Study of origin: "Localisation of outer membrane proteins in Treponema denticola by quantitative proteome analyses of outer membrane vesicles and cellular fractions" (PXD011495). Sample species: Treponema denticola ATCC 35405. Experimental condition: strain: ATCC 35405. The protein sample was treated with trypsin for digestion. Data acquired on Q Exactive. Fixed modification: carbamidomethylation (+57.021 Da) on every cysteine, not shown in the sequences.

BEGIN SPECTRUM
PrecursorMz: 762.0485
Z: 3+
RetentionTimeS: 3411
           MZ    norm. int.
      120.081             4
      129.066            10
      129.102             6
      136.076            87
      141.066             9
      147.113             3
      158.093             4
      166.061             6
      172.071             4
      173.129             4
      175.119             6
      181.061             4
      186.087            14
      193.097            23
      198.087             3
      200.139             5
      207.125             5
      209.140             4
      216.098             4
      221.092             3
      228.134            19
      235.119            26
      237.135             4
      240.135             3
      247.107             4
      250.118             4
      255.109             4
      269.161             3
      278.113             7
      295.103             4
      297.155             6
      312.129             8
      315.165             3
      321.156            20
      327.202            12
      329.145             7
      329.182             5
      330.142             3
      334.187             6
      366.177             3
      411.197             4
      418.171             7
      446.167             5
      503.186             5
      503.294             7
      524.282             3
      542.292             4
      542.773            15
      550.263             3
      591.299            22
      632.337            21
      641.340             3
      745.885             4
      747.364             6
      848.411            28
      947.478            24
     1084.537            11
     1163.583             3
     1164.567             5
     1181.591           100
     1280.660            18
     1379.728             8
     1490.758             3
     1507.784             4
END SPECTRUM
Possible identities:
1. AGGYNGGTVQVVPHVTDEIQSR (prob. 0.99)
PTMs: none
Chemical formula: C97H154N30O34
Calculated mass: 2283.1244 Da
Precursor mass error: -0.3 ppm
Intensity explained: 82%
Bond coverage: 13 of 21
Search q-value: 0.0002
Organism: Treponema denticola
Precursor neutral mass: 2283.124 Da
Residues the ladder does not order: A1-G2, Y4-V9, I19-S21
Marked peaks: 129.066 b(2), 136.076 imm. Y, 158.093 a(3), 172.071 int(NG), 175.119 y(1), 186.087 b(3), 193.097 int(GY-CO), 198.087 int(QS-H2O), 200.139 int(VQ-CO), 207.125 int(PH-CO), 209.140 int(HV-CO), 216.098 int(QS), 221.092 int(GY), 228.134 int(VQ), 235.119 int(PH), 237.135 int(HV), 250.118 int(YN-CO), 278.113 int(YN), 315.165 int(GGTV), 327.202 int(VQV), 329.182 int(TVQ), 330.142 int(NGGT), 334.187 int(VPH), 446.167 b(5)-NH3, 503.186 b(6)-NH3, 503.294 y(4), 542.773 y(9) 2+, 550.263 int(PHVTD), 591.299 y(10) 2+, 632.337 y(5), 745.885 y(13)-NH3 2+, 747.364 y(6), 848.411 y(7), 947.478 y(8), 1084.537 y(9), 1163.583 y(10)-H2O, 1164.567 y(10)-NH3, 1181.591 y(10), 1280.660 y(11), 1379.728 y(12), 1490.758 y(13)-NH3, 1507.784 y(13)